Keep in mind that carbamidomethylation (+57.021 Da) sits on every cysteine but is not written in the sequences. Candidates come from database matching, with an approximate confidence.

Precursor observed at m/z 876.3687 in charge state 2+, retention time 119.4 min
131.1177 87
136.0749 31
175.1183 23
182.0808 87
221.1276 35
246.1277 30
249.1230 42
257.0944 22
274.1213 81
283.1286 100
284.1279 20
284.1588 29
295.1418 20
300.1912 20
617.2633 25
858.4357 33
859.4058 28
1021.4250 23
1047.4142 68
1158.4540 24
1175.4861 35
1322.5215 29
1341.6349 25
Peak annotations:
136.0749  Imm-Y
182.0808  y1
221.1276  internal FT-CO
246.1277  a2
249.1230  internal FT
274.1213  b2
283.1286  y2
295.1418  internal FF
1047.4142  b8
1158.4540  b9-NH3
First choice: LCTNNFHCQFFTY
Posterior probability: 99%
PTMs: only the fixed ones
Formula: C79H106N20O22S2
Intensity explained: 57%
Bond coverage: 4 of 12
Precursor neutral mass: 1750.723 Da

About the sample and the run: Digested with trypsin. The measurements were made on Q Exactive Plus.